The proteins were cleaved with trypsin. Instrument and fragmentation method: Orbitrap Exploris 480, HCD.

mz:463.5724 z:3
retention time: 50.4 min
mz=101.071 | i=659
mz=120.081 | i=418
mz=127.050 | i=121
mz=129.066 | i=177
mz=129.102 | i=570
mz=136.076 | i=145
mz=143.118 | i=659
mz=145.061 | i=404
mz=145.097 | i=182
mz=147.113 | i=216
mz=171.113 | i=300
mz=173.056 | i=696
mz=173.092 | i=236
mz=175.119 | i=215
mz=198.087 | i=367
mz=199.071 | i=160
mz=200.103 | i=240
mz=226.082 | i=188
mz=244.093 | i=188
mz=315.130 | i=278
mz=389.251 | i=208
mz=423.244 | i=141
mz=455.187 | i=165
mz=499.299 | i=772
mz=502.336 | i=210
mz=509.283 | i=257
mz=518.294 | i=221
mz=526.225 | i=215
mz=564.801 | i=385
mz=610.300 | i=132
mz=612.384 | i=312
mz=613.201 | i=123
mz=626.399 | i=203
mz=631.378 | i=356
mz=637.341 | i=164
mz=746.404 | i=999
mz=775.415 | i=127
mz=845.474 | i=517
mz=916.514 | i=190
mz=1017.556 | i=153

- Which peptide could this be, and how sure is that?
  1) N[Deamidated]GAQTAVDEINKK | very strong, 99%

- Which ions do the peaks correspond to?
  * 101.071 = imm. Q
* 129.066 = internal-GA
* 129.102 = y1-H2O
* 143.118 = internal-AV-CO
* 145.061 = a2
* 145.097 = internal-TA-CO
* 147.113 = y1
* 171.113 = internal-AV
* 173.056 = b2
* 173.092 = internal-TA
* 200.103 = internal-AQ
* 226.082 = b3-H2O
* 244.093 = b3
* 389.251 = y3
* 423.244 = y7++
* 455.187 = b5-H2O
* 502.336 = y4
* 509.283 = y9++
* 526.225 = b6-H2O
* 564.801 = y10-NH3++
* 631.378 = y5
* 637.341 = y12++
* 746.404 = y6
* 845.474 = y7
* 916.514 = y8
* 1017.556 = y9

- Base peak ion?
  The peak at m/z 746.404 is the ion y6, which here means the last 6 residues (DEINKK), charge 1+.

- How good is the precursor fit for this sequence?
  Using the theoretical m/z of 463.5721, one obtains an error of +0.8 ppm.

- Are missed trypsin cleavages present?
  1 missed, following K12.

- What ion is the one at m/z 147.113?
  The m/z 147.113 peak is y1, meaning the last residue (K), charge 1+.